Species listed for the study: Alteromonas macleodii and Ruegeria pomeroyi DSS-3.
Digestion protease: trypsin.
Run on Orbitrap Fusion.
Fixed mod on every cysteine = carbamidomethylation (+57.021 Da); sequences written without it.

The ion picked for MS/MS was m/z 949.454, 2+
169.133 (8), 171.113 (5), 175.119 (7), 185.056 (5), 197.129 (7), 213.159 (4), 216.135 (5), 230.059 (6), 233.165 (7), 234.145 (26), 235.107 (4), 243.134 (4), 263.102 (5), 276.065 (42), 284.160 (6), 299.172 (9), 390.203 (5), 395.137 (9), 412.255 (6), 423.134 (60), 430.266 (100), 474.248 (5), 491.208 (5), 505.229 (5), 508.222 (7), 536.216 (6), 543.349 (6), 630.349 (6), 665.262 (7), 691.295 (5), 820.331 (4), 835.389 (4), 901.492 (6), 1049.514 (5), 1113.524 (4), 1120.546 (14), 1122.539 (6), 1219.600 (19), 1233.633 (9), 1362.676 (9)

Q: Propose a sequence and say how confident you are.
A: CDFIEIAEDDFIPVSK
Confidence in the match: 0.90

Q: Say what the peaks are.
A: PV-CO internal (169.13), PV internal (197.13), y2-H2O (216.14), y2 (234.15), DF-CO internal (235.11), IE internal (243.13), DF internal (263.10), b2 (276.07), PVS internal (284.16), FIE internal (390.20), a3 (395.14), y4-H2O (412.26), b3 (423.13), y4 (430.27), DFIE internal (505.23), a4 (508.22), b4 (536.22), y5 (543.35), b5 (665.26), y9 (1049.51), y10 (1120.55), y11 (1233.63), y12 (1362.68)

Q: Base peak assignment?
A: For m/z 430.266, the assignment is y4: the last 4 residues (PVSK), charge 1+.

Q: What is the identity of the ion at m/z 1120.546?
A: mz=1120.546; ion=y10; description=the last 10 residues (AEDDFIPVSK), charge 1+

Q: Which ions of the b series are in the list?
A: b2, b3, b4 and b5.

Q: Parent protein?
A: Transcriptional regulator, LysR family (SPO3779, Q5LLY6, Ruegeria pomeroyi), residues 164 to 179.